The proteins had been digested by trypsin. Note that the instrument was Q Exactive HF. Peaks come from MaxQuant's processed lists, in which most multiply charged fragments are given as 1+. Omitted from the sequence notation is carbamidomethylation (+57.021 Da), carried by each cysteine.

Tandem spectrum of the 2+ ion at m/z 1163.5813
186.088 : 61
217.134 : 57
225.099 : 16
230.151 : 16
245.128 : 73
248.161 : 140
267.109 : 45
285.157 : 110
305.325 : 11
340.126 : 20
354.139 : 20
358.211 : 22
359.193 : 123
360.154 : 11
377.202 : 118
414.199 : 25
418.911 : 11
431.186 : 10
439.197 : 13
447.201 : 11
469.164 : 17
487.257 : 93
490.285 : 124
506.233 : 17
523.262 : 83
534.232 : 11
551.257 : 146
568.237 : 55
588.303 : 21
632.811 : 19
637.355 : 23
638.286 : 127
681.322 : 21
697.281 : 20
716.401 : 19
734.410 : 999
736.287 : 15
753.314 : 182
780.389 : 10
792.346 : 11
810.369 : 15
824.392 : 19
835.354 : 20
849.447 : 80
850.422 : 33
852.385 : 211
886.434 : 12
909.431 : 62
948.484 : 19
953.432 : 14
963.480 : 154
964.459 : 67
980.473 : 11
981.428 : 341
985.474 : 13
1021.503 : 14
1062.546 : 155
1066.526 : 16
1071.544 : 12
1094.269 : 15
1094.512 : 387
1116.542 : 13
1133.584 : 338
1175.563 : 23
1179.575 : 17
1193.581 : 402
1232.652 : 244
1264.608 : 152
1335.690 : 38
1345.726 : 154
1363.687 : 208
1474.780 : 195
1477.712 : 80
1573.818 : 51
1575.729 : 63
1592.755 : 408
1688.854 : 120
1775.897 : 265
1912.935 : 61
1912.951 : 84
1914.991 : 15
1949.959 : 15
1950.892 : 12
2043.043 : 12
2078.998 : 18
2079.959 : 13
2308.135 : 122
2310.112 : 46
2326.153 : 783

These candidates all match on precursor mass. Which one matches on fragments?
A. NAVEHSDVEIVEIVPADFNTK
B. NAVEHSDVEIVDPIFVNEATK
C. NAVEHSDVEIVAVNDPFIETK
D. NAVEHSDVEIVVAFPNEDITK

Option C. Matched b and y ions stand at 21 for A, 21 for B, 32 for C and 23 for D.

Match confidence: 99%
Ion assignments: {"y2": 248.16, "y3": 377.20, "y4": 490.29, "y5": 637.36, "y6": 734.41, "y8": 963.48, "y9": 1062.55, "y10": 1133.58, "y11": 1232.65, "y12": 1345.73, "y13": 1474.78, "y15": 1688.85, "y16": 1775.90, "y17": 1912.95, "y18^2": 1021.50, "b2": 186.09, "b3": 285.16, "b4": 414.20, "b5": 551.26, "b6": 638.29, "b7": 753.31, "b8": 852.39, "b9": 981.43, "b10": 1094.51, "b11": 1193.58, "b12": 1264.61, "b12^2": 632.81, "b13": 1363.69, "b14": 1477.71, "b15": 1592.76, "b18": 1949.96, "b19": 2079.00, "y2-H2O": 230.15, "y3-H2O": 359.19, "y6-H2O": 716.40, "y17-NH3^2": 948.48, "b5-NH3": 534.23, "b7-NH3": 736.29, "b8-NH3": 835.35, "b11-H2O": 1175.56, "b15-NH3": 1575.73, "a5": 523.26, "a8": 824.39, "a9": 953.43, "a13": 1335.69, "precursor": 2326.15, "internal-PF-CO": 217.13, "internal-HS": 225.10, "internal-PF": 245.13, "internal-EH": 267.11, "internal-HSD": 340.13, "internal-EHS": 354.14, "internal-PFI": 358.21, "internal-DPF": 360.15, "internal-EHSD": 469.16, "internal-PFIE": 487.26, "internal-PFIET": 588.30}